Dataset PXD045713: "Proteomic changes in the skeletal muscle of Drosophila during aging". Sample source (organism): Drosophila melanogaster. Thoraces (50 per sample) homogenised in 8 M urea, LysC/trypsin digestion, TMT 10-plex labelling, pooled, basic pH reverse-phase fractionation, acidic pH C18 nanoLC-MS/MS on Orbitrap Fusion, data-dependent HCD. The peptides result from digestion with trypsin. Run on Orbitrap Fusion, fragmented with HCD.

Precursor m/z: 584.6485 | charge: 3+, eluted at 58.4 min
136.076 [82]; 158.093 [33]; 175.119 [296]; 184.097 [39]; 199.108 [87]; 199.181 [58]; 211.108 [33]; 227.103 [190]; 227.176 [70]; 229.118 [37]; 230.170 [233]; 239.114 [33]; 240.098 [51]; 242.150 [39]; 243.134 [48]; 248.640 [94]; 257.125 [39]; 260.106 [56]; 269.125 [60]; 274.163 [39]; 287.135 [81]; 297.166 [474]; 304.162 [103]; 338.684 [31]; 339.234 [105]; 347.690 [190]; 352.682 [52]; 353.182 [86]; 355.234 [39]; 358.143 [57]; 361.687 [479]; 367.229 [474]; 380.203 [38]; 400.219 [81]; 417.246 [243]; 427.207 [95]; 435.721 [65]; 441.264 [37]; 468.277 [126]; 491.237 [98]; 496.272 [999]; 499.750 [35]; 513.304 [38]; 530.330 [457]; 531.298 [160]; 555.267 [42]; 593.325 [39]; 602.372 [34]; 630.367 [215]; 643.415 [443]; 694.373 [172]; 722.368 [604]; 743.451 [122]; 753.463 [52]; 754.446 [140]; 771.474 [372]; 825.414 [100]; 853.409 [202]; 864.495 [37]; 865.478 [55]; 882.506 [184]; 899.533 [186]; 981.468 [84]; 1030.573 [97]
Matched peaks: 175.119 [y1], 304.162 [y2], 417.246 [y3], 530.330 [y4], 643.415 [y5], 771.474 [y6], 899.533 [y7], 1030.573 [y8], 367.229 [b1], 496.272 [b2], 248.640 [b2^2], 593.325 [b3], 297.166 [b3^2], 722.368 [b4], 361.687 [b4^2], 853.409 [b5], 427.207 [b5^2], 981.468 [b6], 491.237 [b6^2], 555.267 [b7^2], 158.093 [y1-17], 287.135 [y2-17], 400.219 [y3-17], 513.304 [y4-17], 753.463 [y6-18], 754.446 [y6-17], 882.506 [y7-17], 441.264 [y7-18^2], 352.682 [b4-18^2], 339.234 [a1], 468.277 [a2], 694.373 [a4], 825.414 [a5], 199.108 [EP-28 internal], 199.181 [LL-28 internal], 227.103 [EP internal], 227.176 [LL internal], 242.150 [QL internal], 243.134 [LE internal], 257.125 [QQ internal], 260.106 [MQ internal], 355.234 [QLL internal], 358.143 [PEM internal], 230.170 [intact tag]
Peptide call: [TMT6plex]-HEPEMQQLLLER - 99%
Mods: a TMT 6/10/11-plex tag on the N-terminus | Calculated mass: 1750.9239 Da | Mass error: -0.1 ppm | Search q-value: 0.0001 | Measured neutral mass: 1750.924 Da | Order not fixed by the main ion series: none